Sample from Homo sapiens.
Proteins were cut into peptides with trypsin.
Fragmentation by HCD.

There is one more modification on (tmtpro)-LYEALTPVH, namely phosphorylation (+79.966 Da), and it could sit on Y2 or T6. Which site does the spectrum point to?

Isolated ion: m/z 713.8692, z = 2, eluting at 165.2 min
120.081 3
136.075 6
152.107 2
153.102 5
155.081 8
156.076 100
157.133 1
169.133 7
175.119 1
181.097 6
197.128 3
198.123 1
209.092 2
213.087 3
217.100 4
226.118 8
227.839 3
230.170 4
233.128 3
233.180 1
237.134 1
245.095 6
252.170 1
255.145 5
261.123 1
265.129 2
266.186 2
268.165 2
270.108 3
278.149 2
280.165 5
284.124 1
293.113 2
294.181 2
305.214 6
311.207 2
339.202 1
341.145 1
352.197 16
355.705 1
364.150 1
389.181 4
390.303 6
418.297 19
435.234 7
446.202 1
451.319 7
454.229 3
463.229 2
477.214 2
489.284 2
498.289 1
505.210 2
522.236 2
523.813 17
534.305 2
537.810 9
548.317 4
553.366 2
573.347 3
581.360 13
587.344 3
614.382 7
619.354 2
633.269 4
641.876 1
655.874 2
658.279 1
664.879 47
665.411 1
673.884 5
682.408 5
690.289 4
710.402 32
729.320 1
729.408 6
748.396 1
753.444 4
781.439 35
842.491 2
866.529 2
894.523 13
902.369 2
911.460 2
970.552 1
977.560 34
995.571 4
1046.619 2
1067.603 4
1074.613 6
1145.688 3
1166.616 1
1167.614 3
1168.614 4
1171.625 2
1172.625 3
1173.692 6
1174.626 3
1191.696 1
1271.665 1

It is on T6, making the peptide (tmtpro)-LYEALT(ph)PVH. Take b2 at 581.360, b3 at 710.402 and b4 at 781.439: this evidence fits T6 and not Y2.

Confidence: 0.99
Matched peaks:
| m/z | ion |
|---|---|
| 136.075 | immonium Y |
| 156.076 | y1 |
| 169.133 | PV-CO internal |
| 197.128 | PV internal |
| 237.134 | y2-H2O |
| 255.145 | y2 |
| 293.113 | YE internal |
| 305.214 | tag ion |
| 352.197 | y3 |
| 364.150 | YEA internal |
| 390.303 | a1 |
| 418.297 | b1 |
| 435.234 | y4-H3PO4 |
| 548.317 | y5-H3PO4 |
| 553.366 | a2 |
| 581.360 | b2 |
| 619.354 | y6-H3PO4 |
| 664.879 | parent-H3PO4 2+ |
| 682.408 | a3 |
| 710.402 | b3 |
| 748.396 | y7-H3PO4 |
| 753.444 | a4 |
| 781.439 | b4 |
| 866.529 | a5 |
| 894.523 | b5 |
| 911.460 | y8-H3PO4 |
| 977.560 | b6-H3PO4 |
| 1074.613 | b7-H3PO4 |
| 1173.692 | b8-H3PO4 |
| 1271.665 | b8 |